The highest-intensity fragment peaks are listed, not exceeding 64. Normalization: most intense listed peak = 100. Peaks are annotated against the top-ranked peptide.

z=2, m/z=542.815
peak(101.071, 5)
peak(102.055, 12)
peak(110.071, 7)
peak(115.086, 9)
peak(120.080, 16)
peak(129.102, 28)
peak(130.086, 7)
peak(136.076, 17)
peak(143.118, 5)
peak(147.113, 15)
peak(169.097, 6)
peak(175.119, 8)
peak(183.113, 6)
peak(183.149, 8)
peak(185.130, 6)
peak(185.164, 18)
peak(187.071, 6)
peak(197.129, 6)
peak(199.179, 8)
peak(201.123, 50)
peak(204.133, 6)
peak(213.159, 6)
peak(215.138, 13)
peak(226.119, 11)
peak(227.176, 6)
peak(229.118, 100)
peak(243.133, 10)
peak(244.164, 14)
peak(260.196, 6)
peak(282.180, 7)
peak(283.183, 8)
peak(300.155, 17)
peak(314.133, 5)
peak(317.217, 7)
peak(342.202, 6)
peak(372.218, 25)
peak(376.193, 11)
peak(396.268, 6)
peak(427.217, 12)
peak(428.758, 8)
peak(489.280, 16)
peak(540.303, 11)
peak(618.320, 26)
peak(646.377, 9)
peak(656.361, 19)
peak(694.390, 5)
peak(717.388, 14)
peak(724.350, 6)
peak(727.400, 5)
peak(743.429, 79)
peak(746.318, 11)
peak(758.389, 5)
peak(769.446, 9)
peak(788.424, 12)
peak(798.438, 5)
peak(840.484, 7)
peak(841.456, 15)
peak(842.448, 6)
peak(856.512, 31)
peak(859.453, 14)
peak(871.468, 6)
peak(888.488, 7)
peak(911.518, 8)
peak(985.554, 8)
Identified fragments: 102.055 = immonium E, 129.102 = y(1)-H2O, 130.086 = y(1)-NH3, 147.113 = y(1), 199.179 = LL-CO internal, 201.123 = a(2), 204.133 = y(2), 215.138 = EL-CO internal, 227.176 = LL internal, 229.118 = b(2), 243.133 = EL internal, 314.133 = PSE internal, 317.217 = y(3), 342.202 = b(3), 372.218 = y(7)++, 427.217 = ELPS internal, 428.758 = y(8)++, 540.303 = PSELL internal, 646.377 = y(6), 743.429 = y(7), 856.512 = y(8), 985.554 = y(9)
Proposed sequence: VELPSELLGK, almost certain, 99%
Calculated monoisotopic mass: 1083.6176 Da; Intensity explained: 53%; Backbone bonds with an ion: 7 of 9; Protein: Transcription termination factor Rho (rho, A0A412YG08); Position in protein: 222-231; Neutral mass: 1083.615 Da
Apparently also in the isolation window: IKDDAIIAAVELSNR [z=3] - 175.119 = y(1), 376.193 = y(3), 489.280 = y(4), 618.320 = y(5), 656.361 = b(6), 717.388 = y(6), 769.446 = b(7), 788.424 = y(7), 840.484 = b(8), 911.518 = b(9)

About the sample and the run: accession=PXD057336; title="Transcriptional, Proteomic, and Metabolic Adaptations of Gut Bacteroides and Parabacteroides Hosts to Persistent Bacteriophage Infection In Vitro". Protease for the digest: trypsin. Precursors were fragmented using HCD; instrument: Orbitrap Exploris 480.